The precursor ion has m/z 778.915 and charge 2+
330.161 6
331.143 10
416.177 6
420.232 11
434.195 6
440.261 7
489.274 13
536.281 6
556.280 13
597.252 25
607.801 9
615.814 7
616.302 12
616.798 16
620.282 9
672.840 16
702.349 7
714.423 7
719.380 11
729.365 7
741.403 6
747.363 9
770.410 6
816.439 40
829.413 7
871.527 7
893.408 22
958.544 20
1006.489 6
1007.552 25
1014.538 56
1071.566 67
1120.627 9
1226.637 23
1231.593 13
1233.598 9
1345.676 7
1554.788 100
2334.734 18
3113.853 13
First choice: VLIC[Carbamidomethyl]GPTPMVNSLR, confident
Modified residues: carbamidomethylation on C4; Calculated monoisotopic mass: 1555.8215 Da; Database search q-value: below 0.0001; Neutral mass: 1555.815 Da; Stretches of unproven order: V1-L2, P6-T7, M9-V10, N11-R14
What each peak is:
  331.143 int IC[Carbamidomethyl]G
  489.274 y_4
  536.281 y_10 2+
  616.302 y_11 2+
  616.798 y_11 2+ 13C
  672.840 y_12 2+
  702.349 y_6-NH3
  719.380 y_6
  741.403 b_7
  770.410 precursor-NH3 2+
  816.439 y_7
  1014.538 y_9
  1071.566 y_10
  1231.593 y_11

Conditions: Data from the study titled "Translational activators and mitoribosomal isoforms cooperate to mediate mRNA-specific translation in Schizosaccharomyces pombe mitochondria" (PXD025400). The origin of the sample is Schizosaccharomyces pombe 927. Sample conditions: material: mitochondria; extract: anti-cMyc immunoprecipitate. Proteolysis was carried out with trypsin. The mass spectrometer used for acquisition was timsTOF Pro.